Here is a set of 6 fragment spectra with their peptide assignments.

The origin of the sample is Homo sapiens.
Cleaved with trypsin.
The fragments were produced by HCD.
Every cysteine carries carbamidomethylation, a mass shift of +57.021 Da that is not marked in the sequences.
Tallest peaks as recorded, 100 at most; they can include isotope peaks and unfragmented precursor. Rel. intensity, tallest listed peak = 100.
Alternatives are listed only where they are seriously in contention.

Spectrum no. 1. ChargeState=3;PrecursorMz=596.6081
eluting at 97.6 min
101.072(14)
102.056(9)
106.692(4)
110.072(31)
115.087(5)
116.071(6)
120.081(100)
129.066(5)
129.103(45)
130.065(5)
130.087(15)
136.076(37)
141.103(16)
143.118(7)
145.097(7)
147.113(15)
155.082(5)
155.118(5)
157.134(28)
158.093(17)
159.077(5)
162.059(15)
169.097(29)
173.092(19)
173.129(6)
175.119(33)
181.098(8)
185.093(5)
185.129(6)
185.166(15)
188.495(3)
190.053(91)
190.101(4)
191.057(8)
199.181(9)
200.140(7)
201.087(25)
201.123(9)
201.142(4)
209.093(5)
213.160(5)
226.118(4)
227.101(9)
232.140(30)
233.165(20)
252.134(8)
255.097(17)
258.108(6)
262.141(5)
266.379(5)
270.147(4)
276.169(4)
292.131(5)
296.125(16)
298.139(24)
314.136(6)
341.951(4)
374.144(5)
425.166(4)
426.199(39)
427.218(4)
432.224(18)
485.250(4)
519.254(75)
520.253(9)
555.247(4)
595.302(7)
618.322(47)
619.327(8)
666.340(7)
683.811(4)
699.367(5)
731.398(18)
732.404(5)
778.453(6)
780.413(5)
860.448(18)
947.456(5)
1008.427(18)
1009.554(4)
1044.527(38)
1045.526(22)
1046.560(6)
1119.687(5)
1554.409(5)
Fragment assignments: y1+ (175.119) | y2+ (232.140) | y3++ (181.098) | y4+ (432.224) | y5+ (519.254) | y6+ (618.322) | y7+ (731.398) | y8+ (860.448) | y10+ (1044.527) | b1+ (190.053) | y1-NH3+ (158.093) | b2-CH4SO+ (255.097) | a1+ (162.059) | int AEG (258.108) | int PSE-H2O (296.125) | int EPA (298.139) | int PSE (314.136) | int PAEQ (426.199) | int PSEL (427.218) | Q immonium (101.072) | E immonium (102.056) | b1+ isotope (191.057) | y5+ isotope (520.253) | y6+ isotope (619.327) | y7+ isotope (732.404) | y10+ isotope (1045.526)
Proposed peptide: (ac)-M(ox)EPAEQPSELVSAEGR
Estimated probability: 0.99
Modified residues: acetylation on the N-terminus and oxidation on M1
Calculated mass: 1786.8043 Da
Observed mass: 1786.802 Da

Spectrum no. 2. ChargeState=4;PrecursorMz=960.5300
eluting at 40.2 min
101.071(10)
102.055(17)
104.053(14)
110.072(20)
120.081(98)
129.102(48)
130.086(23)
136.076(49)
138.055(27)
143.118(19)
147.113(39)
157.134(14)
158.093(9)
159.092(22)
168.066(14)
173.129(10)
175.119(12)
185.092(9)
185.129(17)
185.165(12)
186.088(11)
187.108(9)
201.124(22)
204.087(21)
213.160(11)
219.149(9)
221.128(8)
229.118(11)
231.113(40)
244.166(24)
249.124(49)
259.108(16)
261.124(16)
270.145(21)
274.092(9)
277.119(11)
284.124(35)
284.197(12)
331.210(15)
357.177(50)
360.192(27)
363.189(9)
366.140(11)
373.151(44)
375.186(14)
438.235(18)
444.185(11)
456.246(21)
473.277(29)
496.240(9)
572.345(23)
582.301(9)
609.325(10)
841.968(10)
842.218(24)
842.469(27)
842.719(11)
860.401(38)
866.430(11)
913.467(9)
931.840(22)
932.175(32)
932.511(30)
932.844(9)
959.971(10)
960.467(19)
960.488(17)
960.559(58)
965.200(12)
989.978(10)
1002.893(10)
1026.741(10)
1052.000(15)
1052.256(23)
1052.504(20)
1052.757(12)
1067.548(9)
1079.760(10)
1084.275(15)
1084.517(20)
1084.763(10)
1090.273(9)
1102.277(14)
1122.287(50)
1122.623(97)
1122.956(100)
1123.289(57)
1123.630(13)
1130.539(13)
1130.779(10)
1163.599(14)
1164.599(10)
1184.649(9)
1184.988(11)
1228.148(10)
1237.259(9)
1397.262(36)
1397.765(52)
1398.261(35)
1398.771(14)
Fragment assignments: y1+ (175.119) | y3+ (331.210) | y9+ (1067.548) | y22++ (1228.148) | y25++ (1397.262) | y25+++ (931.840) | y30+++ (1122.287) | b4+ (375.186) | y1-NH3+ (158.093) | y8-NH3+ (913.467) | b3-H2O+ (270.145) | b4-H2O+ (357.177) | b5-H2O+ (456.246) | int VPY (360.192) | int PYVI (473.277) | int PYVIV (572.345) | Q immonium (101.071) | E immonium (102.055) | H immonium (110.072) | F immonium (120.081) | Y immonium (136.076) | y25+++ isotope (932.175) | y25+++ 2nd isotope (932.511) | y25+++ 3rd isotope (932.844) | y30+++ isotope (1122.623) | y30+++ 2nd isotope (1122.956) | y30+++ 3rd isotope (1123.289) | y25++ isotope (1397.765) | y25++ 2nd isotope (1398.261) | y25++ 3rd isotope (1398.771)
Proposed peptide: SSLSVPYVIVPLKTGLQEVEVKAAVYHHFISDGVR with an M+1 precursor
Estimated probability: 0.90
Modified residues: none
Calculated mass: 3837.0829 Da
Observed mass: 3838.091 Da (M+1 peak)

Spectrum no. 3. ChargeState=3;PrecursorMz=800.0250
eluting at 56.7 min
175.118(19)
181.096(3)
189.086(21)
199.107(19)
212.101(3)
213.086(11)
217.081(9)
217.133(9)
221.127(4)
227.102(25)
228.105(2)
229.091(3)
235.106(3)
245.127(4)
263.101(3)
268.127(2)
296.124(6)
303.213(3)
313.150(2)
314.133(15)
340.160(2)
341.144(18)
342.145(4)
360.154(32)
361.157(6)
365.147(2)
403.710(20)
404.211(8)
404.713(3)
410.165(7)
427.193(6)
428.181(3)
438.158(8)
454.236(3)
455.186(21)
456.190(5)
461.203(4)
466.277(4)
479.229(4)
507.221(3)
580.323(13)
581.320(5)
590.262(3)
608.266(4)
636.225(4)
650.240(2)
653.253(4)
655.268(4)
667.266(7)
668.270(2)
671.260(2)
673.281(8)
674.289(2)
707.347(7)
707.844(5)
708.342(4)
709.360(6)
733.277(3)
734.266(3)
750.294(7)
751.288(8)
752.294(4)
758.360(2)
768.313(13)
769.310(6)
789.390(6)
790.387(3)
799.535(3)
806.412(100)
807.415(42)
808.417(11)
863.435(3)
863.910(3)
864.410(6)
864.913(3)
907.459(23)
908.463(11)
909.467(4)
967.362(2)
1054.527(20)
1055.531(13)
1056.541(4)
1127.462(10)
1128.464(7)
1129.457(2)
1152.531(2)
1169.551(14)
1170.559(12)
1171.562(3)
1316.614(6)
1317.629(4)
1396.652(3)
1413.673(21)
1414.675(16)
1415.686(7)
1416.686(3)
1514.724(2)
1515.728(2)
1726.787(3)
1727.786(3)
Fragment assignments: y1+ (175.118) | y2+ (303.213) | y3+ (466.277) | y4+ (580.323) | y5+ (709.360) | y6+ (806.412) | y6++ (403.710) | y7+ (907.459) | y7++ (454.236) | y8+ (1054.527) | y9+ (1169.551) | y10+ (1316.614) | y11+ (1413.673) | y11++ (707.347) | y12+ (1514.724) | y14+ (1726.787) | y14++ (863.910) | b2+ (217.081) | b3+ (314.133) | b6+ (671.260) | b7+ (768.313) | y6-NH3+ (789.390) | y9-NH3+ (1152.531) | y11-NH3+ (1396.652) | b3-H2O+ (296.124) | b6-H2O+ (653.253) | b7-H2O+ (750.294) | b7-NH3+ (751.288) | b9-NH3+ (967.362) | a2+ (189.086) | int TP-H2O (181.096) | int TP (199.107) | int NP (212.101) | int PD (213.086) | int PF-CO (217.133) | int PE (227.102) | int NN (229.091) | int FD-CO (235.106) | int PF (245.127) | int FD (263.101) | int PEN (341.144) | int PFD (360.154) | int PENN (455.186) | int DTPF (461.203) | int PFDF (507.221) | int PFDFT (608.266) | int PENNPD (667.266) | int PDTPFD (673.281) | int PE isotope (228.105) | int PEN isotope (342.145) | int PFD isotope (361.157) | y6++ isotope (404.211) | y6++ 2nd isotope (404.713) | int PENN isotope (456.190) | int PENNPD isotope (668.270) | int PDTPFD isotope (674.289) | y11++ isotope (707.844) | y11++ 2nd isotope (708.342) | b7-NH3+ isotope (752.294) | b7+ isotope (769.310) | y6-NH3+ isotope (790.387) | y6+ isotope (807.415) | y6+ 2nd isotope (808.417) | y14++ isotope (864.410) | y14++ 2nd isotope (864.913) | y7+ isotope (908.463) | y7+ 2nd isotope (909.467) | y8+ isotope (1055.531) | y8+ 2nd isotope (1056.541) | y9+ isotope (1170.559) | y9+ 2nd isotope (1171.562) | y11+ isotope (1414.675) | y11+ 2nd isotope (1415.686) | y11+ 3rd isotope (1416.686) | y12+ isotope (1515.728) | y14+ isotope (1727.786)
Proposed peptide: DTPENNPDTPFDFTPENYKR with an M+1 precursor
Estimated probability: 0.90
Modified residues: none
Calculated mass: 2396.0557 Da
Observed mass: 2397.053 Da (M+1 peak)

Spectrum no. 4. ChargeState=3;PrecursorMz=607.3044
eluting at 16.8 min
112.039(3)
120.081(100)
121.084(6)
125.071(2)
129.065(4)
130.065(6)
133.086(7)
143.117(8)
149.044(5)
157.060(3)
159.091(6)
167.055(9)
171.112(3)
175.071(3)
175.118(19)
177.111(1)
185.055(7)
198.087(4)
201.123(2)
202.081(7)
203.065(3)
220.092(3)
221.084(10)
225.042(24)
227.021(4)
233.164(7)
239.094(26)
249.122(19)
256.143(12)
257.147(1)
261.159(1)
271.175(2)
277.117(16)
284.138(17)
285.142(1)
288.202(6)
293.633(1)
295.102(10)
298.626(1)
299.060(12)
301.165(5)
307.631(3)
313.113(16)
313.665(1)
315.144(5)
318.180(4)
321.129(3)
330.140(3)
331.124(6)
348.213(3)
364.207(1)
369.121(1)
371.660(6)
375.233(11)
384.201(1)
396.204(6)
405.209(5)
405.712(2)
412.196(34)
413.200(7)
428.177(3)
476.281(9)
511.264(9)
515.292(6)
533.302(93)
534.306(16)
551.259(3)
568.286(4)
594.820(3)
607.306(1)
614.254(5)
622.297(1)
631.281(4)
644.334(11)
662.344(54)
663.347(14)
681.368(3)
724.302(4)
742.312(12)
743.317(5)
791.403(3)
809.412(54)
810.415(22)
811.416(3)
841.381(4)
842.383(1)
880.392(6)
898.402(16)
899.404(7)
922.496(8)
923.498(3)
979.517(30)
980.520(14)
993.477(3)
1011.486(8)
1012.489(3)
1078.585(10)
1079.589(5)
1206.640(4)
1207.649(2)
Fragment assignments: y1+ (175.118) | y2+ (288.202) | y3+ (375.233) | y4+ (476.281) | y5+ (533.302) | y6+ (662.344) | y7+ (809.412) | y7++ (405.209) | y8+ (922.496) | y9+ (979.517) | y10+ (1078.585) | y11+ (1206.640) | b2+ (203.065) | b3+ (331.124) | b4+ (428.177) | b5+ (614.254) | b6+ (742.312) | b7+ (841.381) | b8+ (898.402) | b9+ (1011.486) | y2-NH3+ (271.175) | y5-H2O+ (515.292) | y6-H2O+ (644.334) | y7-H2O+ (791.403) | y7-H2O++ (396.204) | y11-H2O++ (594.820) | b2-H2O+ (185.055) | b3-H2O+ (313.113) | b6-H2O+ (724.302) | b8-H2O+ (880.392) | b9-H2O+ (993.477) | a2+ (175.071) | parent+++ (607.306) | int GL-CO (143.117) | int GL (171.112) | int SL (201.123) | int LF-CO (233.164) | int FE-CO (249.122) | int PW-CO (256.143) | int LF (261.159) | int FE (277.117) | int PW (284.138) | int WQ (315.144) | int GLF (318.180) | int QPW (412.196) | int PWQV (511.264) | int PWQVG (568.286) | int PWQVGL (681.368) | F immonium (120.081) | W immonium (159.091) | F immonium isotope (121.084) | int PW-CO isotope (257.147) | int PW isotope (285.142) | y7++ isotope (405.712) | int QPW isotope (413.200) | y5+ isotope (534.306) | y6+ isotope (663.347) | b6+ isotope (743.317) | y7+ isotope (810.415) | y7+ 2nd isotope (811.416) | b7+ isotope (842.383) | b8+ isotope (899.404) | y8+ isotope (923.498) | y9+ isotope (980.520) | b9+ isotope (1012.489) | y10+ isotope (1079.589) | y11+ isotope (1207.649)
Proposed peptide: N(deam)SQPWQVGLFEGTSLR
Estimated probability: 0.98
Modified residues: deamidation on N1
Calculated mass: 1818.8901 Da
Observed mass: 1818.891 Da

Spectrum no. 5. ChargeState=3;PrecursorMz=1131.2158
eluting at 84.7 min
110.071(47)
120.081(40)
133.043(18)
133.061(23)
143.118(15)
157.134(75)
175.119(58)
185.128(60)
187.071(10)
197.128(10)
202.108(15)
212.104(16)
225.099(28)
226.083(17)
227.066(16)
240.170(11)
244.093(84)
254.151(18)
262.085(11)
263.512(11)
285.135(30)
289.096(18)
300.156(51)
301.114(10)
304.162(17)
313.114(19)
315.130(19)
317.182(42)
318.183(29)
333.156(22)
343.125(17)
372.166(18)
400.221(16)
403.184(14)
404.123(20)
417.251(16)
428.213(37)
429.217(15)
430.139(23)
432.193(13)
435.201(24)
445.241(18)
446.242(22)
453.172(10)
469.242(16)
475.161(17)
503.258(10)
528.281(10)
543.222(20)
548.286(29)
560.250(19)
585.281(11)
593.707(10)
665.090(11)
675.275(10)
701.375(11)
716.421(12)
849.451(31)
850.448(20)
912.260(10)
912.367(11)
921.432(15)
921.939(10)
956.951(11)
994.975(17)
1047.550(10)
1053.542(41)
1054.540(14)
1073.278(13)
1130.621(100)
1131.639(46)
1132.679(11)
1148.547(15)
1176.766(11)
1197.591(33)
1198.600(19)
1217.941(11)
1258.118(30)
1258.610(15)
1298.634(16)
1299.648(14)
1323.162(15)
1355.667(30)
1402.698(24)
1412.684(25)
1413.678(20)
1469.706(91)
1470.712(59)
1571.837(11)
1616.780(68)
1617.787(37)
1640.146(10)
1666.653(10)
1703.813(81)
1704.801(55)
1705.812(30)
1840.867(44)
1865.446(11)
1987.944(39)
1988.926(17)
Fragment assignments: y1+ (175.119) | y2+ (304.162) | y3+ (435.201) | y4+ (548.286) | y7+ (849.451) | y9+ (1053.542) | y11+ (1197.591) | y12+ (1298.634) | y13+ (1355.667) | y14+ (1412.684) | y15+ (1469.706) | y16+ (1616.780) | y17+ (1703.813) | y18+ (1840.867) | y19+ (1987.944) | y25++ (1323.162) | b2+ (185.128) | b3+ (300.156) | b4+ (428.213) | y24-NH3++ (1258.118) | a2+ (157.134) | a4+ (400.221) | int AD (187.071) | int HS (225.099) | int DQ (244.093) | int CT (262.085) | int FH (285.135) | int QC (289.096) | int ADQ (315.130) | int GFL (318.183) | int QGF (333.156) | int FHS (372.166) | int DQC (404.123) | int GFLV (417.251) | int CTGL (432.193) | int LQGF (446.242) | int ADQC (475.161) | H immonium (110.071) | F immonium (120.081) | C(cam) immonium (133.043) | b4+ isotope (429.217) | y7+ isotope (850.448) | y9+ isotope (1054.540) | y11+ isotope (1198.600) | y24-NH3++ isotope (1258.610) | y12+ isotope (1299.648) | y14+ isotope (1413.678) | y15+ isotope (1470.712) | y16+ isotope (1617.787)
Proposed peptide: LADQCTGLQGFLVFHSFGGGTGSGFTSLLMER with an M+1 precursor
Estimated probability: 0.90
Modified residues: only the fixed ones
Calculated mass: 3389.6173 Da
Observed mass: 3390.626 Da (M+1 peak)

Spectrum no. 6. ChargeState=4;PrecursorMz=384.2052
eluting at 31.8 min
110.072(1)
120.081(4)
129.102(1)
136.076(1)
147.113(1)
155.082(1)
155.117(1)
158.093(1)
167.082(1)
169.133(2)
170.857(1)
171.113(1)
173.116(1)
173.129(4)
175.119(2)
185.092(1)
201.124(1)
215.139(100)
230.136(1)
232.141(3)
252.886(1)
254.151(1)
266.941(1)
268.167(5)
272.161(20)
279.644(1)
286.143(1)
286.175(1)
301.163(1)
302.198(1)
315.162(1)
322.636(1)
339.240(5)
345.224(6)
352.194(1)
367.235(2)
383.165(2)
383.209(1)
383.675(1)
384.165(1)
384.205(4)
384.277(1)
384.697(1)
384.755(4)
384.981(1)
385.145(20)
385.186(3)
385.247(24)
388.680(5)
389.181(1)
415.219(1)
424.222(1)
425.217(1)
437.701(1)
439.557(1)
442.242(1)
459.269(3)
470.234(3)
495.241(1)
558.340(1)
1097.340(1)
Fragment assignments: y1+ (175.119) | y2+ (232.141) | y3+ (345.224) | y3++ (173.116) | y4+ (459.269) | y4++ (230.136) | y5+ (558.340) | b2+ (201.124) | b8++ (415.219) | y1-NH3+ (158.093) | y4-NH3+ (442.242) | a2+ (173.129) | parent++++ (384.205) | H immonium (110.072)
Proposed peptide: LSPSHHVAM(ox)VNLGR
Estimated probability: 0.90
Modified residues: oxidation on M9
Calculated mass: 1532.7882 Da
Observed mass: 1532.792 Da